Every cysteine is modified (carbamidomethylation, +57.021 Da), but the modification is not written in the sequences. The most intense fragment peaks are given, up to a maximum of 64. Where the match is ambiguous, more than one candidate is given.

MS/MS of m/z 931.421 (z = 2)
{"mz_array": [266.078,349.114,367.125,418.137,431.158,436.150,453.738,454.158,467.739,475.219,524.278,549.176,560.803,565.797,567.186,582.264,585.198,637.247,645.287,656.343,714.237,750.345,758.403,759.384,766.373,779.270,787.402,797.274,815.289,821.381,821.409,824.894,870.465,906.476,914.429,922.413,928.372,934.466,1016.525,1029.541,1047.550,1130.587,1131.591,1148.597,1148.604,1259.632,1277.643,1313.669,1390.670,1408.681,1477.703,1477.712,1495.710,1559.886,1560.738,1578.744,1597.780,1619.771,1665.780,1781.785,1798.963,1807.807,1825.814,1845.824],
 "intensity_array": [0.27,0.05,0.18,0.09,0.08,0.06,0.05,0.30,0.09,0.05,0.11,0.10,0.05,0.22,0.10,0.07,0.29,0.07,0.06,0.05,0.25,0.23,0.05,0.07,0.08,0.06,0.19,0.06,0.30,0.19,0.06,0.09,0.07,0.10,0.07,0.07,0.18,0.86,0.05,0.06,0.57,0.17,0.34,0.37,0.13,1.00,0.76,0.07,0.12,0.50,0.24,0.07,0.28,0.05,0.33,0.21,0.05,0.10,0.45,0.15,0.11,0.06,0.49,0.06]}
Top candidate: FPGTSLM[Oxidation]AILTEMSTSC (0.85); else PFGTSLM[Oxidation]AILTEMSTSC (0.10)
Monoisotopic mass: 1860.8308 Da
Order not shown by the fragments: F1-M7, S16-C17
Annotated peaks under the best match:
m/z 266.078: y(2)
m/z 349.114: y(3)-H2O
m/z 367.125: y(3)
m/z 436.150: y(4)-H2O
m/z 454.158: y(4)
m/z 475.219: int. LTEM
m/z 567.186: y(5)-H2O
m/z 585.198: y(5)
m/z 714.237: y(6)
m/z 750.345: b(7)
m/z 797.274: y(7)-H2O
m/z 815.289: y(7)
m/z 821.381: b(8)
m/z 870.465: b(9)-CH4SO
m/z 906.476: a(9)
m/z 922.413: parent-H2O²⁺
m/z 928.372: y(8)
m/z 934.466: b(9)
m/z 1029.541: b(10)-H2O
m/z 1047.550: b(10)
m/z 1130.587: b(11)-H2O
m/z 1148.604: b(11)
m/z 1259.632: b(12)-H2O
m/z 1277.643: b(12)
m/z 1390.670: b(13)-H2O
m/z 1408.681: b(13)
m/z 1477.703: b(14)-H2O
m/z 1495.710: b(14)
m/z 1578.744: b(15)-H2O
m/z 1665.780: b(16)-H2O

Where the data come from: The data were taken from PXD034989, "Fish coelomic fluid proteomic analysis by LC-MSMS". Protease for the digest: trypsin. Measurements were performed with timsTOF Pro as the instrument.